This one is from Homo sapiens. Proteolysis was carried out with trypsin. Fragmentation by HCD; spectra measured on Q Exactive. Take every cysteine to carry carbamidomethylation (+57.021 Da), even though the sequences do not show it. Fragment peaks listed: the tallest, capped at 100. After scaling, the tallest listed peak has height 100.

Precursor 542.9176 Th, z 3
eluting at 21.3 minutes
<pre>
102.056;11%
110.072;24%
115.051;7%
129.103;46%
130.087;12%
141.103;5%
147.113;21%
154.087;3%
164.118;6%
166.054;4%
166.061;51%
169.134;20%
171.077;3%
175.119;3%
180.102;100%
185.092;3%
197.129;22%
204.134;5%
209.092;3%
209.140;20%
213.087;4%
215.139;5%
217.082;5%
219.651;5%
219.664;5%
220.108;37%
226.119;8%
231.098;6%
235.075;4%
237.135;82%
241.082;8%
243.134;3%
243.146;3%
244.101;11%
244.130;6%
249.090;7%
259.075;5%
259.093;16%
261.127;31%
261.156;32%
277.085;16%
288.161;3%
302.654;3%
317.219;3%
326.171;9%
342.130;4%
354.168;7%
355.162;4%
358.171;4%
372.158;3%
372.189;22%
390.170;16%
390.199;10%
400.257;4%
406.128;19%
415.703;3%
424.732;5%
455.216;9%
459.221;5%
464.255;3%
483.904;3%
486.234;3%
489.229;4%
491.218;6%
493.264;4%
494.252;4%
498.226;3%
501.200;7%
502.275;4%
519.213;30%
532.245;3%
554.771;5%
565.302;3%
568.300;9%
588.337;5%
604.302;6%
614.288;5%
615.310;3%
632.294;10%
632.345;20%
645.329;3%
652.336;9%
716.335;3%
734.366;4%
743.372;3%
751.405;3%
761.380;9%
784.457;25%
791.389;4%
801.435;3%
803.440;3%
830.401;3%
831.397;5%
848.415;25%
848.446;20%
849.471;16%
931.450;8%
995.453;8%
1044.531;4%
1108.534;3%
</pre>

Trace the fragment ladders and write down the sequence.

For the precursor at m/z 542.9176 in charge state 3+, the neutral mass is 1625.731 Da.

y ladder, read from the C-terminal end, beginning with water plus a proton (19.018):
y1 147.113: +128.095 = K
y2 261.156: +114.043 = N
y3 390.199: +129.043 = E
y? 761.380: +371.181 = a gap, left open
y? 848.415: +87.035 = S
y? 995.453: +147.038 = M(+15.99)
y? 1108.534: +113.081 = L/I
MH+ exceeds the last y ion by 518.20, corresponding to a gap, left open

b series | from N-terminus | start H+ (1.007):
b2 261.127: +260.120 = possibly L/I + M(+15.99), or P + Y
b3 390.170: +129.043 = E
b4 519.213: +129.043 = E
b5 632.294: +113.081 = L/I

Sequence with mass gaps: {260.120}EELM[Oxidation]S{371.181}ENK. Any L could be I.

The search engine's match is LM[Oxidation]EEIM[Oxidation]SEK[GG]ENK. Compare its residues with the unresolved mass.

LM[Oxidation] weighs 260.119, for the gap of 260.120.
EK[GG] weighs 371.180, for the gap of 371.181.
Peptide mass: 1625.728 Da (calculated).

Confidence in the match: confident
Peak identities: 147.113 is y1, 261.156 is y2, 390.199 is y3, 761.380 is y5, 848.415 is y6, 995.453 is y7, 498.226 is y7^2+, 1108.534 is y8, 554.771 is y8^2+, 261.127 is b2, 390.170 is b3, 519.213 is b4, 632.294 is b5, 129.103 is y1-18, 130.087 is y1-17, 243.146 is y2-18, 244.130 is y2-17, 372.189 is y3-18, 615.310 is y4-17, 743.372 is y5-18, 830.401 is y6-18, 415.703 is y6-18^2+, 931.450 is y7-64, 1044.531 is y8-64, 197.129 is b2-64, 326.171 is b3-64, 372.158 is b3-18, 455.216 is b4-64, 501.200 is b4-18, 568.300 is b5-64, 614.288 is b5-18, 491.218 is a4, 604.302 is a5, 406.128 is int. M[Oxidation]EE, 459.221 is int. SEK[GG], 486.234 is int. K[GG]EN, 102.056 is imm E